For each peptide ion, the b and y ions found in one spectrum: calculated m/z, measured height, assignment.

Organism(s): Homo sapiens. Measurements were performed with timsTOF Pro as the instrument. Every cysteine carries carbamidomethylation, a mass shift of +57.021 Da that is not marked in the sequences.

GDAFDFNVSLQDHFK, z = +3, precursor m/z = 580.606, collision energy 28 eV
-----
	544.2802 (100) (y9^2)
	674.3256 (72) (y5)
	675.3279 (74) (y11^2)
	748.8621 (87) (y12^2)
	767.2995 (37) (b7)
	787.4097 (65) (y6)
	874.4418 (32) (y7)
	973.5101 (55) (y8)
	1234.6215 (80) (y10)
-----

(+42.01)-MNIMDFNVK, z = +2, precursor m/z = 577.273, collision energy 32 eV
-----
	288.1013 (80) (b2)
	360.2242 (53) (y3)
	507.2926 (58) (y4)
	622.3195 (100) (y5)
	753.3600 (88) (y6)
	866.4440 (47) (y7)
	980.4870 (32) (y8)
-----

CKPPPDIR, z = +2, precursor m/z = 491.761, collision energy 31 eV
-----
	288.2030 (30) (y2)
	289.1329 (30) (b2)
	500.2827 (19) (y4)
	580.2912 (16) (b5)
	597.3355 (19) (y5)
	694.3882 (100) (y6)
	695.3181 (14) (b6)
-----

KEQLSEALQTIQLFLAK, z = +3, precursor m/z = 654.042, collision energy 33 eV
-----
	331.2340 (21) (y3)
	478.3024 (80) (y4)
	499.2875 (85) (b4)
	591.3865 (71) (y5)
	685.3698 (63) (b12^2)
	715.3621 (53) (b6)
	719.4451 (100) (y6)
	786.3992 (78) (b7)
	832.5291 (57) (y7)
	899.4833 (76) (b8)
	933.5768 (68) (y8)
	1027.5419 (57) (b9)
	1061.6354 (40) (y9)
	1128.5895 (63) (b10)
-----

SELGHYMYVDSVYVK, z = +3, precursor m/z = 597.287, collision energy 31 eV
-----
	508.3130 (98) (y4)
	595.3450 (85) (y5)
	687.3097 (48) (b6)
	702.3369 (100) (y11^2)
	710.3719 (64) (y6)
	818.3502 (93) (b7)
	972.5037 (89) (y8)
	981.4135 (66) (b8)
	1266.6075 (87) (y10)
	1460.6879 (57) (y12)
-----

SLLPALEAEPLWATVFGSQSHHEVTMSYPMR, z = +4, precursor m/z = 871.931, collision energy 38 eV
-----
	314.2074 (55) (b3)
	403.2122 (75) (y3)
	411.2602 (45) (b4)
	482.2973 (28) (b5)
	566.2755 (62) (y4)
	595.3813 (43) (b6)
	653.3076 (57) (y5)
	694.3159 (100) (y11^2)
	724.4240 (56) (b7)
	737.8319 (35) (y12^2)
	845.3773 (38) (y14^2)
	873.8879 (51) (y15^2)
	885.3958 (65) (y7)
	947.4222 (69) (y16^2)
	996.9564 (82) (y17^2)
	1047.4802 (91) (y18^2)
	1082.9988 (6) (y19^2)
	1113.5067 (33) (y9)
	1176.0385 (52) (y20^2)
	1232.5804 (37) (y21^2)
	1281.1068 (39) (y22^2)
-----

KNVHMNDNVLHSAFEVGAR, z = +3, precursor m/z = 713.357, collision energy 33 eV
-----
	342.2136 (59) (b3)
	402.2459 (60) (y4)
	477.2165 (71) (b8^2)
	526.7507 (67) (b9^2)
	543.7881 (35) (y10^2)
	583.2928 (52) (b10^2)
	651.8222 (96) (b11^2)
	678.3569 (38) (y6)
	695.3383 (70) (b12^2)
	707.8573 (56) (y13^2)
	749.3940 (40) (y7)
	764.8788 (63) (y14^2)
	830.3990 (75) (y15^2)
	836.4261 (100) (y8)
	839.3829 (45) (b7)
	868.9123 (67) (b15^2)
	953.4258 (28) (b8)
	973.4850 (36) (y9)
	1005.4841 (62) (y18^2)
	1052.4941 (23) (b9)
	1086.5691 (53) (y10)
	1165.5782 (57) (b10)
	1299.6804 (23) (y12)
-----